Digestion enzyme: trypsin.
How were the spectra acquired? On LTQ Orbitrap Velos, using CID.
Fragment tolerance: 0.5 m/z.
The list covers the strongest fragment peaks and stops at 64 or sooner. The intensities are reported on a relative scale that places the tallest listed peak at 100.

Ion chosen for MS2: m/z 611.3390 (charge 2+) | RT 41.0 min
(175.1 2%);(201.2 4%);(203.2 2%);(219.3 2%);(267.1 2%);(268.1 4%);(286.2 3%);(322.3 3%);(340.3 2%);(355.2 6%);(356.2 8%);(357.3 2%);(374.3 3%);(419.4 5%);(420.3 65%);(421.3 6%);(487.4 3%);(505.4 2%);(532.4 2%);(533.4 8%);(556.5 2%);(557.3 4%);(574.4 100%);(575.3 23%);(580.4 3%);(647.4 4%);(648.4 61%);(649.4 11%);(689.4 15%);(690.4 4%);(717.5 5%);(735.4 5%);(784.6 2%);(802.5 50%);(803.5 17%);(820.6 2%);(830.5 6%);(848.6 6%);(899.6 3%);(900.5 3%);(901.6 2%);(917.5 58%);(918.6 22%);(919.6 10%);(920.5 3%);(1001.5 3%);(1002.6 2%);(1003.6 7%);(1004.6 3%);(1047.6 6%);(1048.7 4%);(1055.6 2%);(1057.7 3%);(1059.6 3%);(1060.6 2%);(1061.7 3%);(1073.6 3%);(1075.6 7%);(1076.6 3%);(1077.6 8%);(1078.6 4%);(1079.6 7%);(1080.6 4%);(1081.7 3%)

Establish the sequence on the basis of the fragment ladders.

Charge 2+ and m/z 611.3390 put the neutral mass of the precursor at 1220.663 Da.

The y ladder begins at 19.018 (water plus a proton) and is read from the C-terminus:
y1 175.1: +156.1 = R
y3 374.3: +199.2 = perhaps A + Q (order unknown)
y4 487.4: +113.1 = L/I
y5 574.4: +87.0 = S
y6 689.4: +115.0 = D
y7 802.5: +113.1 = L/I
Remaining mass between the last y ion and MH+: 419.2 = D with the terminal +304.21

b-ion ladder, read starting at the N-terminus, from a single proton (1.007):
b1 420.3: +419.3 = D with the terminal +304.21
b2 533.4: +113.1 = L/I
b3 648.4: +115.0 = D
b4 735.4: +87.0 = S
b5 848.6: +113.2 = L/I
b6 919.6: +71.0 = A
b7 1047.6: +128.0 = Q
From: last b ion; to: whole peptide (MH+ - H2O); difference: 156.1 = R

This spectrum was matched to [+304.2054]-DIDSLAQR, which has a computed mass of 1220.667 Da. Caveat: nothing in these steps tells L from I.

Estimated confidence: very high, 99%
Identified fragments: 175.1 (y1); 286.2 (y2-NH3); 356.2 (y3-H2O); 374.3 (y3); 420.3 (b1); 421.3 (b1 isotope); 487.4 (y4); 505.4 (a2); 533.4 (b2); 556.5 (y5-H2O); 557.3 (y5-NH3); 574.4 (y5); 575.3 (y5 isotope); 648.4 (b3); 649.4 (b3 isotope); 689.4 (y6); 690.4 (y6 isotope); 717.5 (b4-H2O); 735.4 (b4); 784.6 (y7-H2O); 802.5 (y7); 803.5 (y7 isotope); 830.5 (b5-H2O); 848.6 (b5); 901.6 (b6-H2O); 919.6 (b6); 920.5 (b6 isotope); 1047.6 (b7); 1048.7 (b7 isotope)